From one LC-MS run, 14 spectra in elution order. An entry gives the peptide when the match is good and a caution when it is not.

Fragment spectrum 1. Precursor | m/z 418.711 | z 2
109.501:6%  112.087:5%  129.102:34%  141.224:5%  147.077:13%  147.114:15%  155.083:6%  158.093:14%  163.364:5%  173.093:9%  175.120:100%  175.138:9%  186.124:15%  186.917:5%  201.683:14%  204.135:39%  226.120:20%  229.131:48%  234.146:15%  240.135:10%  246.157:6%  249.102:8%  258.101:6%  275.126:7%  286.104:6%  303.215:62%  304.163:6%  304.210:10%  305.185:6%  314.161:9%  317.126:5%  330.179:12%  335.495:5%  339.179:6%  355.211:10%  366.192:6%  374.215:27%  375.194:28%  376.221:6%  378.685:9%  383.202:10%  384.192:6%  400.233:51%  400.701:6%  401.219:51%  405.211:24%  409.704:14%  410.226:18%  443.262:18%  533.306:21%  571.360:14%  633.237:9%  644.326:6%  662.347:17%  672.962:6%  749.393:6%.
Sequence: SSEKTER
Match confidence: confident
Alternatives: none
Elemental formula: C32H57N11O15 | Precursor neutral mass: 835.407 Da
Assigned peaks: 112.09 -> immonium R-NH3, 147.08 -> a2+, 158.09 -> y1-NH3+, 175.12 -> y1+, 286.10 -> b3-H2O+, 304.16 -> y2+, 366.19 -> y6-H2O++, 375.19 -> y6++, 405.21 -> y3+, 409.70 -> prec-H2O++, 533.31 -> y4+, 662.35 -> y5+

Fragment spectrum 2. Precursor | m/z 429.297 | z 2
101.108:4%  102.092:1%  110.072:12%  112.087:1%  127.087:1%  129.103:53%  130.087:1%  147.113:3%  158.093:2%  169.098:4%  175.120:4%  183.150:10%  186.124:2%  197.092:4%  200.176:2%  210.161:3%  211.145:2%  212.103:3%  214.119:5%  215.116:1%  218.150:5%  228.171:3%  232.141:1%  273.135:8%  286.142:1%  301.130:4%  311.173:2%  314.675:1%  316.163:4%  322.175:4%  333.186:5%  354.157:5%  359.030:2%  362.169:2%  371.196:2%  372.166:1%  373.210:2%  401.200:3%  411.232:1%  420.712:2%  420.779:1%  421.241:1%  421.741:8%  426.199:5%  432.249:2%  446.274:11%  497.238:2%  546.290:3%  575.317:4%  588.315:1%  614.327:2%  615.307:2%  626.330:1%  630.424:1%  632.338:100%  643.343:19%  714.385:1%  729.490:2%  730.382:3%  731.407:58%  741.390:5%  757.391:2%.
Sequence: KVEILKK
Match confidence: unlikely
Alternatives: none
Precursor neutral mass: 856.579 Da
Assigned peaks: 101.11 -> a1+, 129.10 -> y1-H2O+, 130.09 -> y1-NH3+, 147.11 -> y1+, 200.18 -> a2+, 210.16 -> b2-H2O+, 211.15 -> b2-NH3+, 228.17 -> b2+, 420.78 -> prec-NH3++, 630.42 -> y5+, 729.49 -> y6+
Another precursor seems to contribute: KVGEITGR [z=2] - 175.12 -> y1+, 232.14 -> y2+, 333.19 -> y3+, 446.27 -> y4+, 575.32 -> y5+, 632.34 -> y6+, 731.41 -> y7+

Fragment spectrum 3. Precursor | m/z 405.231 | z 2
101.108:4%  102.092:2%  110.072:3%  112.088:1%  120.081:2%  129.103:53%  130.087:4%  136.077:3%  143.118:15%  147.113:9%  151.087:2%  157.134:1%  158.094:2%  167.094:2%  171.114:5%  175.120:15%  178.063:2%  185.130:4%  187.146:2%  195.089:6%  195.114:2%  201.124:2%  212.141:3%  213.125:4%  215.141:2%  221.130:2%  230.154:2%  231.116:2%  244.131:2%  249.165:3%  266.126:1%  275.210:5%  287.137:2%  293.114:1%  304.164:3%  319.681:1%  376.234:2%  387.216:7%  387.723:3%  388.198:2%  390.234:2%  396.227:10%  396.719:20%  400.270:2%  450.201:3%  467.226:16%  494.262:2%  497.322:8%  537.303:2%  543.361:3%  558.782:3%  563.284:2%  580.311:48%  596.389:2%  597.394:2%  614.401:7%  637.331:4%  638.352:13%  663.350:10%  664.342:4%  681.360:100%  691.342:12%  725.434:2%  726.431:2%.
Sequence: not identified
Precursor neutral mass: 808.447 Da

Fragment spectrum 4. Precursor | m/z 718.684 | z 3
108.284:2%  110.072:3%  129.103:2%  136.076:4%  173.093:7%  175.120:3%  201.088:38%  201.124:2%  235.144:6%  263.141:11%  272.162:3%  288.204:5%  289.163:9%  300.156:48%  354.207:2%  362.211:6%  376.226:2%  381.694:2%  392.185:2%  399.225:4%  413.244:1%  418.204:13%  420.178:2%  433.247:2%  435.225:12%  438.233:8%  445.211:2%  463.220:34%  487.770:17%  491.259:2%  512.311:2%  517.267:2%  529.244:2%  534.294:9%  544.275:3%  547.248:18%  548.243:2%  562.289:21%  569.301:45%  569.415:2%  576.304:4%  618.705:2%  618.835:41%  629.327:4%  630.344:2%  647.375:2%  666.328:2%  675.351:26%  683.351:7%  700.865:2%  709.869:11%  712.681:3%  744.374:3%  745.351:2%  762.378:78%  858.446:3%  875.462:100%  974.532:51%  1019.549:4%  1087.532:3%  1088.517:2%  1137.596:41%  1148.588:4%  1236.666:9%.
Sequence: no confident match
Precursor neutral mass: 2153.030 Da
Part of the spectrum fits: AEVYVLSKEEGGR [z=2] - 175.12 -> y1+, 201.09 -> b2+, 289.16 -> y3+, 300.16 -> b3+, 418.20 -> y4+, 463.22 -> b4+, 547.25 -> y5+, 562.29 -> b5+, 762.38 -> y7+, 875.46 -> y8+, 974.53 -> y9+, 1137.60 -> y10+, 1148.59 -> b10+, 1236.67 -> y11+

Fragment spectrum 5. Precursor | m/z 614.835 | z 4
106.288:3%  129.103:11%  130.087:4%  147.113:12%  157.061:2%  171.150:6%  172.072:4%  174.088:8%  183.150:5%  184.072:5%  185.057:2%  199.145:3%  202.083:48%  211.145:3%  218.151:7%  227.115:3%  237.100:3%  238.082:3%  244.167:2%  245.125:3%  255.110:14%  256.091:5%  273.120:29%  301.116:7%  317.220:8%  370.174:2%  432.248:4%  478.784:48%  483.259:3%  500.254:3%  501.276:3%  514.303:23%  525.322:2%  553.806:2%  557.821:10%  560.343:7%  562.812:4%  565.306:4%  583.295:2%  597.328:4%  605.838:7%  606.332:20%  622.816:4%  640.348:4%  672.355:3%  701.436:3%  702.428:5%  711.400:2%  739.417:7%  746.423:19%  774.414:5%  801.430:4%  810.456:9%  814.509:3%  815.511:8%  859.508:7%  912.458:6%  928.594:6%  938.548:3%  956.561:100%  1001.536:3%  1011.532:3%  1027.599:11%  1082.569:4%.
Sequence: VVIDKENTTIVDGAGK[+42.0106]GDDIKAR
Match confidence: probable
Alternatives: none
Elemental formula: C104H178N30O38 | Precursor neutral mass: 2455.311 Da
Assigned peaks: 171.15 -> a2+, 199.15 -> b2+, 244.17 -> y4++, 501.28 -> y9++, 565.31 -> y11++, 622.82 -> y12++, 672.36 -> y13++, 774.41 -> y7+, 1001.54 -> y9+

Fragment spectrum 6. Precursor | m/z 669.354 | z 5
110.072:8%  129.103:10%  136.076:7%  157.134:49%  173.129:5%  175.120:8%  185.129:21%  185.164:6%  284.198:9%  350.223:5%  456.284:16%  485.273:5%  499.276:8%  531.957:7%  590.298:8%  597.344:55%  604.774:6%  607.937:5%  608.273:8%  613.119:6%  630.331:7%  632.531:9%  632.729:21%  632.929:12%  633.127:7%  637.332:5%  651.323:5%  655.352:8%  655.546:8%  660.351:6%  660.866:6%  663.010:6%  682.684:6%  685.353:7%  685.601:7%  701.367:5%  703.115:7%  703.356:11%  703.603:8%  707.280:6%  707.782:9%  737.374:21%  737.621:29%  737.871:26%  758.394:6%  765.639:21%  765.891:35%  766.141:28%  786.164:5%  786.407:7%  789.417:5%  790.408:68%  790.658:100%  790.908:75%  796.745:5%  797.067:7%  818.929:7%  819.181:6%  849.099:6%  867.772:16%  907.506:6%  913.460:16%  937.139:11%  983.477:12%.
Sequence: AIVLHAHGGVDNLHWEERDPGRPGAGEALIR
Match confidence: probable
Alternatives: none
Elemental formula: C146H228N48O43 | Precursor neutral mass: 3341.734 Da
Assigned peaks: 110.07 -> immonium H, 157.13 -> a2+, 175.12 -> y1+, 185.13 -> b2+, 284.20 -> b3+, 350.22 -> int VLH, 531.96 -> y15+++, 597.34 -> y12++, 632.53 -> y29^5, 632.73 -> y29^5 iso1, 632.93 -> y29^5 iso2, 633.13 -> y29^5 iso3, 682.68 -> y18+++, 758.39 -> y20+++, 867.77 -> y24+++, 913.46 -> y25+++, 937.14 -> y26+++

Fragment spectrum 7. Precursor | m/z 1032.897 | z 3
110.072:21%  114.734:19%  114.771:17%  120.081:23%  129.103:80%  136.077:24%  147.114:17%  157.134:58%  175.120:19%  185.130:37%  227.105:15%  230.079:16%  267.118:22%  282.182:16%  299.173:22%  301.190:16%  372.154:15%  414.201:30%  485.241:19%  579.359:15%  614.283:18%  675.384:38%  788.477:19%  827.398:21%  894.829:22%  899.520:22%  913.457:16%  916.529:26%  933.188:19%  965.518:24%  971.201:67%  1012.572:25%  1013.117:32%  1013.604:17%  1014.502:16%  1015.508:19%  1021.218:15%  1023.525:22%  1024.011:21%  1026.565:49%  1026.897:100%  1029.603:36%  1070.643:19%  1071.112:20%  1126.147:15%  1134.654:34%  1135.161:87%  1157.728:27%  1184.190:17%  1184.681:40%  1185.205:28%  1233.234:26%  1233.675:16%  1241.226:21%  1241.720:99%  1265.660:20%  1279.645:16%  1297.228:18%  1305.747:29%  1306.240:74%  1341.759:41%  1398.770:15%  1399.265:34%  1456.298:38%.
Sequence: no peptide assigned
Precursor neutral mass: 3095.669 Da

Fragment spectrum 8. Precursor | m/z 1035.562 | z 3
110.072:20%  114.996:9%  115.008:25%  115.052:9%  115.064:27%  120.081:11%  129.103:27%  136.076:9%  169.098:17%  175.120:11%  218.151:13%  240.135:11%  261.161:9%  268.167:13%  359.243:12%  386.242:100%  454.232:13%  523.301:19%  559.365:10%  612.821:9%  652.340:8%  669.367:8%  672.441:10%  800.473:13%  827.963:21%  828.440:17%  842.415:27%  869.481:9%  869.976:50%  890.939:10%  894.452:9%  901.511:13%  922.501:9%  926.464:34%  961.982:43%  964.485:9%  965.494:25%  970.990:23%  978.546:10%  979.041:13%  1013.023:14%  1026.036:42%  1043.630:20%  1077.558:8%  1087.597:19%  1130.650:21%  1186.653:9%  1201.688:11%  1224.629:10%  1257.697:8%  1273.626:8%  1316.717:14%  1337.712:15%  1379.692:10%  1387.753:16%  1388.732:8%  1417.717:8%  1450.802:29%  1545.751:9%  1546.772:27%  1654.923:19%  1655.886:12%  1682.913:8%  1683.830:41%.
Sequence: no reliable match
Precursor neutral mass: 3103.664 Da
Part of the spectrum fits: LFIGTGKYGTDALIPAVADASGSQVITVALR [z=3] - 175.12 -> y1+, 261.16 -> b2+, 672.44 -> y6+, 1130.65 -> y11+, 1201.69 -> y12+, 1224.63 -> b12+, 1316.72 -> y13+, 1337.71 -> b13+, 1387.75 -> y14+, 1450.80 -> b14+, 1654.92 -> y17+

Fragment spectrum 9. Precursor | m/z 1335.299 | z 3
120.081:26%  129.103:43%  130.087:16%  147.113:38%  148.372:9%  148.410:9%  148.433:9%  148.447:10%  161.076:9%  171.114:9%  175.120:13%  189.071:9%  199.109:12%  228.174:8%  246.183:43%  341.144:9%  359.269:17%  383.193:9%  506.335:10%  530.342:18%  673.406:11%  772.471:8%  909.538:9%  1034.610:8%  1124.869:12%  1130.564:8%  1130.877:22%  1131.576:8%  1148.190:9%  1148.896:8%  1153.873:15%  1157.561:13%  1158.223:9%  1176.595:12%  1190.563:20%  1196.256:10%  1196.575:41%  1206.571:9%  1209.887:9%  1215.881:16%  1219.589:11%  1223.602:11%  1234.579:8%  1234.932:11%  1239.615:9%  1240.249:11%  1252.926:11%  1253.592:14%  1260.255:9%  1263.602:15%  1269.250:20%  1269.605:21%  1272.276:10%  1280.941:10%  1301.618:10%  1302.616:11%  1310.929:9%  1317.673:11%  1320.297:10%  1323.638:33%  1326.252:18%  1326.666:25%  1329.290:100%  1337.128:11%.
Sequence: not identified
Precursor neutral mass: 4002.875 Da

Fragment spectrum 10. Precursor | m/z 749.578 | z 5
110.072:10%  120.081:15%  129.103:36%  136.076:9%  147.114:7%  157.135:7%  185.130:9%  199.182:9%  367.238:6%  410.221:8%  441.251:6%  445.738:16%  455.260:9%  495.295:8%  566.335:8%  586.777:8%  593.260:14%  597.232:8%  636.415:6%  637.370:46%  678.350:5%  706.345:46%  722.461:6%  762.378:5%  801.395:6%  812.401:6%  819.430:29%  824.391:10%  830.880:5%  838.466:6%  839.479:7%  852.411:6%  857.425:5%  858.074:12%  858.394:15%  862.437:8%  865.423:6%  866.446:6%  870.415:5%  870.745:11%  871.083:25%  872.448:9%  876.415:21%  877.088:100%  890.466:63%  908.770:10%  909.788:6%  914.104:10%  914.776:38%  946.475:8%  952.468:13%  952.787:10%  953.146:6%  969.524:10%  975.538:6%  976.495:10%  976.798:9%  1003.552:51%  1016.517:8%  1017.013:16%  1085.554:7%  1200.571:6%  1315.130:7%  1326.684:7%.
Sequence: unidentified
Precursor neutral mass: 3742.854 Da

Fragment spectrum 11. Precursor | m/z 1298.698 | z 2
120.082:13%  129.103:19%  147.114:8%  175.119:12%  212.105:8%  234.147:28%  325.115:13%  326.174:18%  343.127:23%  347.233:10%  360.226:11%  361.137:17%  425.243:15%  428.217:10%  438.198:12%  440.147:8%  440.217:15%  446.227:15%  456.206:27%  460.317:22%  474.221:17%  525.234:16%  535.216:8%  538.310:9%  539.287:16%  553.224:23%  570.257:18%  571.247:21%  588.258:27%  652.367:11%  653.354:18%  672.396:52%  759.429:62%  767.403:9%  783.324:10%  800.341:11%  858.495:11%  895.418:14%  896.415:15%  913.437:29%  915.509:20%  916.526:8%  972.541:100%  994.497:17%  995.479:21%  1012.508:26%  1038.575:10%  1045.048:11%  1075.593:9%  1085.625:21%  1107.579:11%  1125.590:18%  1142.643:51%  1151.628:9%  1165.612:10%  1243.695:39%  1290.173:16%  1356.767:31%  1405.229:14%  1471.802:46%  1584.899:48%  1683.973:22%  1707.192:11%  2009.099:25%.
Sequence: NGTSINPDLVIDLTGIGGVSPDLISK isolated at M+1
Match confidence: probable
Alternatives: none
Elemental formula: C113H191N29O40 | Precursor neutral mass: 2595.381 Da (M+1 peak)
Assigned peaks: 129.10 -> y1-H2O+, 147.11 -> y1+, 212.11 -> int NP, 234.15 -> y2+, 326.17 -> int PDL, 343.13 -> b4-NH3+, 347.23 -> y3+, 425.24 -> int PDLV, 440.22 -> int INPD, 456.21 -> b5-NH3+, 460.32 -> y4+, 570.26 -> b6-NH3+, 653.35 -> int PDLVID, 672.40 -> y6+, 759.43 -> y7+, 858.50 -> y8+, 895.42 -> b9-NH3+, 896.42 -> b9-NH3+ iso1, 915.51 -> y9+, 972.54 -> y10+, 994.50 -> b10-NH3+, 1085.63 -> y11+, 1107.58 -> b11-NH3+, 1142.64 -> y12+, 1243.70 -> y13+, 1356.77 -> y14+, 1471.80 -> y15+, 1584.90 -> y16+, 1683.97 -> y17+, 2009.10 -> y20+

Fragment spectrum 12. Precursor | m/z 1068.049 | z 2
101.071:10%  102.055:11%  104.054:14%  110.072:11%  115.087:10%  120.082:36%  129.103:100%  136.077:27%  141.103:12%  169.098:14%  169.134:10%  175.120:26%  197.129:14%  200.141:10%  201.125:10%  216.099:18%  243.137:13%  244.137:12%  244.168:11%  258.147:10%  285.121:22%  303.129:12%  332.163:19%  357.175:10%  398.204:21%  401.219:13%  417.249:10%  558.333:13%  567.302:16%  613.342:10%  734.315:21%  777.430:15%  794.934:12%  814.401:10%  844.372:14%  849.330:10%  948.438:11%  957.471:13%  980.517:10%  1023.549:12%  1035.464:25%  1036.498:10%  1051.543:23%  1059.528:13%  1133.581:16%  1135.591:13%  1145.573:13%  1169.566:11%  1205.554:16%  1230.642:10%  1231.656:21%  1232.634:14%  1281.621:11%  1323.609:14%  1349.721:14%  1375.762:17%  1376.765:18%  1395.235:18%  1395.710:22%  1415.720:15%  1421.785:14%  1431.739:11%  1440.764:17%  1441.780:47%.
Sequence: no peptide assigned
Precursor neutral mass: 2134.083 Da

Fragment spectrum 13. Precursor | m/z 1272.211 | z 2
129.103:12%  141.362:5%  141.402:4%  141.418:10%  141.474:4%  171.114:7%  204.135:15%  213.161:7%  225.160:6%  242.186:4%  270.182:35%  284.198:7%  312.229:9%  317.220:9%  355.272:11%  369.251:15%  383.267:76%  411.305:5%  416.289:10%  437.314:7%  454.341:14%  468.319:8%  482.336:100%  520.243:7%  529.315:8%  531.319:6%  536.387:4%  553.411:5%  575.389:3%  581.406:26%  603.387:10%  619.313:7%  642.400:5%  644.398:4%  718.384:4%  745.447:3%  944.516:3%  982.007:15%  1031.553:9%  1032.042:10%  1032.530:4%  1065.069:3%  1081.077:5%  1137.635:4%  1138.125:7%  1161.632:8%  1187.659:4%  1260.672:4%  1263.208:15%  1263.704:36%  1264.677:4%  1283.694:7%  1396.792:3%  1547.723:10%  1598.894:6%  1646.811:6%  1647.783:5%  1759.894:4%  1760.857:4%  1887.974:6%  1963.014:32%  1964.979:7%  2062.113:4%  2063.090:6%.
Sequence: QPPDVVVADILLGGEEGLVLPGSLR
Match confidence: possible
Alternatives: none
Precursor neutral mass: 2542.407 Da
Assigned peaks: 520.24 -> b5-NH3+, 529.32 -> y5+, 619.31 -> b6-NH3+, 642.40 -> y6+, 718.38 -> b7-NH3+, 1263.21 -> prec-H2O++, 1263.70 -> prec-NH3++, 1283.69 -> y13+, 1396.79 -> y14+

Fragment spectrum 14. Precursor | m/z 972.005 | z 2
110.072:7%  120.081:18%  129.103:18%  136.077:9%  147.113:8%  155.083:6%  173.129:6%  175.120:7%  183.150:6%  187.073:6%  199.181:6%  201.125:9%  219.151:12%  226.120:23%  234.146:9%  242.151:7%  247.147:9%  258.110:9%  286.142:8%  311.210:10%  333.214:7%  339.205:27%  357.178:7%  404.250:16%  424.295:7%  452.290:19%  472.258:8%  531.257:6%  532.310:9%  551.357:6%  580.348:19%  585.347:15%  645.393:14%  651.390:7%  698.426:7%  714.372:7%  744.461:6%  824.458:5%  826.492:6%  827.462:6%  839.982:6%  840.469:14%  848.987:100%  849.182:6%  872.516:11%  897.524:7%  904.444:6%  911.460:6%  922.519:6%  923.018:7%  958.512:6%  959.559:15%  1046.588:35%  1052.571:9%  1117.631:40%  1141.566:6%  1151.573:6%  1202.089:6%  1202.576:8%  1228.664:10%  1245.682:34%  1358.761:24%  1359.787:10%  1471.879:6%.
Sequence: none found
Precursor neutral mass: 1941.995 Da
Part of the spectrum fits: VFPGALLQASSGAVLQAVSK [z=2] - 147.11 -> y1+, 234.15 -> y2+, 333.21 -> y3+, 404.25 -> y4+, 472.26 -> b5+, 532.31 -> y5+, 645.39 -> y6+, 698.43 -> b7+, 744.46 -> y7+, 872.52 -> y9+, 897.52 -> b9+, 1046.59 -> y11+, 1245.68 -> y13+, 1358.76 -> y14+

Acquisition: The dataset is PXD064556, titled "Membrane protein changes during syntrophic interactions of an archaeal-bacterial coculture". Species listed for the study: Nitratidesulfovibrio vulgaris str. Hildenborough and Methanococcus maripaludis S2. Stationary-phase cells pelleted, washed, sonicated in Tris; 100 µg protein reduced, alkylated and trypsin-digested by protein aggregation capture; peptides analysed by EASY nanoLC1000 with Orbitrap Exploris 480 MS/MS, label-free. Conditions of this sample: material: whole cells; medium: CCMA medium, anaerobic, 37 °C; time: stationary phase. Digestion enzyme: trypsin. The instrument in this experiment was Orbitrap Exploris 480; ions were fragmented by HCD.